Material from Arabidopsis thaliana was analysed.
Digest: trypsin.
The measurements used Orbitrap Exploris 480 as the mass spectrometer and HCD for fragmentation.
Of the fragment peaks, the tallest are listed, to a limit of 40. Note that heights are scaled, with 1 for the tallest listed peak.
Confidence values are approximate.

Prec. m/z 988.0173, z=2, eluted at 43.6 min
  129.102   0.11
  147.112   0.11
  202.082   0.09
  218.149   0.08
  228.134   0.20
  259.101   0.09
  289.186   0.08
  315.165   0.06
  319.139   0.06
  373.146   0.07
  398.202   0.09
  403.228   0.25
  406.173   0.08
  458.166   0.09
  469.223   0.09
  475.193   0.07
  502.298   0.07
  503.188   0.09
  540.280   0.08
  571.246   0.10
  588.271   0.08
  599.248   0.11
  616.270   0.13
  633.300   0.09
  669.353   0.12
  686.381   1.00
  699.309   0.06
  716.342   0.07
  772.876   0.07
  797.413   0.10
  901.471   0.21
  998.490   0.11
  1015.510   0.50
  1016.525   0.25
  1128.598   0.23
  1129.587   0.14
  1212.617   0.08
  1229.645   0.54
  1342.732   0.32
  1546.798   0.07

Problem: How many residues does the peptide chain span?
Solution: It contains 19 residues.

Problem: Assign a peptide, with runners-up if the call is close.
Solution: INSNGFLTINSQPSVNAAK
Confidence in the match: 0.99
Other candidates: n/a

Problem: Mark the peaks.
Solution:
129.102,y1-H2O
147.112,y1
202.082,internal NS
218.149,y2
228.134,b2
259.101,internal SNG
289.186,y3
315.165,b3
319.139,internal NGF
373.146,internal NSNG
398.202,internal PSVN
403.228,y4
406.173,internal SNGF
502.298,y5
540.280,internal PSVNAA
616.270,b6-NH3
633.300,b6
669.353,y7-NH3
686.381,y7
797.413,y8-NH3
901.471,y9
998.490,y10-NH3
1015.510,y10
1128.598,y11
1212.617,y12-NH3
1229.645,y12
1342.732,y13